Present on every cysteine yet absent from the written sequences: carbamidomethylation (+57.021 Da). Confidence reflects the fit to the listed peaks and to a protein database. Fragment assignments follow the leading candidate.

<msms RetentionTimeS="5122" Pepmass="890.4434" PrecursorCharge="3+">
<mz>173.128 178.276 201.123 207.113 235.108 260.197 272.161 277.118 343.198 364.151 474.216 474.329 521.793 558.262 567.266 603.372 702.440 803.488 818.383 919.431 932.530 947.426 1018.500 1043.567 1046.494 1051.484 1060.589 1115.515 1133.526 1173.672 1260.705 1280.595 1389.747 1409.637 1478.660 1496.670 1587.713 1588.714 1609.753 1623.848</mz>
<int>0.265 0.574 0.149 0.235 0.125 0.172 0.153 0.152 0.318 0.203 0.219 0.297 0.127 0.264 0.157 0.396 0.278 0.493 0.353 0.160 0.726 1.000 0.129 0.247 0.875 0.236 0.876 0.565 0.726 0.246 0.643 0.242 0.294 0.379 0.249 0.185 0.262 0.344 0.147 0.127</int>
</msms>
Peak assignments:
260.20  y2
474.33  y4
603.37  y5
702.44  y6
803.49  y7
932.53  y8
1060.59  y9
1173.67  y10
1260.71  y11
1389.75  y12
1623.85  y14
818.38  b8
947.43  b9
474.22  b9 2+
1046.49  b10
1133.53  b11
567.27  b11 2+
1280.60  b12
1409.64  b13
1496.67  b14
1609.75  b15
1043.57  y9-NH3
521.79  y9-H2O 2+
1115.52  b11-H2O
558.26  b11-H2O 2+
1478.66  b14-H2O
919.43  a9
1018.50  a10
173.13  int IS-CO
201.12  int IS
207.11  int SF-CO
235.11  int SF
277.12  int FE
364.15  int SFE
Candidate peptides:
- RISMGSGEEVSFESLQETVETLLK 90%
Formula: C114H189N29O42S
Monoisotopic mass: 2668.3266 Da
Intensity explained: 86%
Bond coverage: 14 of 23
Order not fixed by the main ion series: R1-E8, T21-L22, L23-K24

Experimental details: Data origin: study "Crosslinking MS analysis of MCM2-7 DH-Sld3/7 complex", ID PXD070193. Organism(s): Saccharomyces cerevisiae. Crosslinking mass spectrometry was used to check the 3D organisation of the phosphorylated MCM2-7 double hexamer bound to Sld3-Sld7, especially the flexible Sld3/7 regions, in support of cryo-EM models. A single BS3-crosslinked preparation was digested and fractionated by size exclusion chromatography, and each fraction was analysed by LC-MS/MS, with some fractions injected twice. Conditions of this sample: run type: fraction series; material: purified MCM2-7 double hexamer-Sld3/Sld7 protein complex; treatment: BS3 crosslinking; dose: 5 mM BS3; extract: tryptic peptides, size exclusion enriched crosslinked peptides; fraction: SEC fraction 7. Cleavage enzyme: trypsin. Tandem mass spectra were obtained on Orbitrap Fusion Lumos.